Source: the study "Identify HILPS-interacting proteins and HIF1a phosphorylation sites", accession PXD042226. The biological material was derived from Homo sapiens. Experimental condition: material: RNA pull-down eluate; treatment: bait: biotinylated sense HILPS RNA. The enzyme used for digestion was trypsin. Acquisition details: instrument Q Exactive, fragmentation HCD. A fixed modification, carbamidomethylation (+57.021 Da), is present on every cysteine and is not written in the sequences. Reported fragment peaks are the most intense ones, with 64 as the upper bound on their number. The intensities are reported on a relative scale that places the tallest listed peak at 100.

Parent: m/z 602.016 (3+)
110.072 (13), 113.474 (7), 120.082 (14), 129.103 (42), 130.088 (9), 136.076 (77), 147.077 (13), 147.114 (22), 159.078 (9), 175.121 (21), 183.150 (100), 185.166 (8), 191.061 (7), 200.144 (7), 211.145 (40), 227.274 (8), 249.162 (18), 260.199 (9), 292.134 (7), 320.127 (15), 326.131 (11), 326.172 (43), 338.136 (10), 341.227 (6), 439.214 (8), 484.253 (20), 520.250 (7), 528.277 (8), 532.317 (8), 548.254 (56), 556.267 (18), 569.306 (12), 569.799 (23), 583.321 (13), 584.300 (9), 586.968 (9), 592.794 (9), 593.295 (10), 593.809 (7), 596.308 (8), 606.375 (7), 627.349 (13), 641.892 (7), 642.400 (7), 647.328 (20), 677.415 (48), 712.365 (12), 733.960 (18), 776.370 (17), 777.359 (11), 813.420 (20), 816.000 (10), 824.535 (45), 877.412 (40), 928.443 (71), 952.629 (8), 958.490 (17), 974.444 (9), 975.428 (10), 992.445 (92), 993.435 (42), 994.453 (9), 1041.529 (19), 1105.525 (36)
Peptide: SSYIAASTAKPPKEILK
Est. probability: 99%
Mods: none; Monoisotopic mass: 1803.0142 Da; Backbone bonds with an ion: 8 of 16; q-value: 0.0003; Source protein: tRNA (guanine(27)-N(2))-dimethyltransferase (TRMT1L, Q7Z2T5); Residues: 214-230; Organism: Homo sapiens; Observed mass: 1803.026 Da
Assignments: 136.076 [immonium Y]; 677.415 [y13²⁺]; 824.535 [y7]; 129.103 [y1-H2O]; 147.114 [y1]; 733.960 [y14²⁺]; 320.127 [b3-H2O]; 147.077 [a2]; 593.295 [b6]; 338.136 [b3]; 130.088 [y1-NH3]; 260.199 [y2]; 952.629 [y8]; 642.400 [y12²⁺ iso1]; 641.892 [y12²⁺]; 606.375 [y11²⁺]